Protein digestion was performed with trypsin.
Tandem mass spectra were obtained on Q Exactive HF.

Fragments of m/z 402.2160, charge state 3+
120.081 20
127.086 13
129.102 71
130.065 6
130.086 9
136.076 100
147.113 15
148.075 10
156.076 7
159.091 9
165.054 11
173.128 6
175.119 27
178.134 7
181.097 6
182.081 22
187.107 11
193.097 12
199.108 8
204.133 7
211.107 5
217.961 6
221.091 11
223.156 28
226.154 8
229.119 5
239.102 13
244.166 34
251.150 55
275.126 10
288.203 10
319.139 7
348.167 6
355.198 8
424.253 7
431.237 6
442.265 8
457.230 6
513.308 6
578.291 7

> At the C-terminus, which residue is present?
Residue: lysine (K).

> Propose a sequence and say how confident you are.
HLPTEANPTPK
Estimated probability: 0.99
Runners-up: none

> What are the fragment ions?
147.113 y1, 244.166 y2, 442.265 y4, 251.150 b2, 578.291 b5, 129.102 y1-H2O, 130.086 y1-NH3, 226.154 y2-H2O, 424.253 y4-H2O, 431.237 b4-H2O, 223.156 a2

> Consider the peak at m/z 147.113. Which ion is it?
m/z 147.113 is assigned as y1, that is, the last residue (K), charge 1+.

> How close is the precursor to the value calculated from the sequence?
m/z (calc) = 402.2155; error = +1.1 ppm.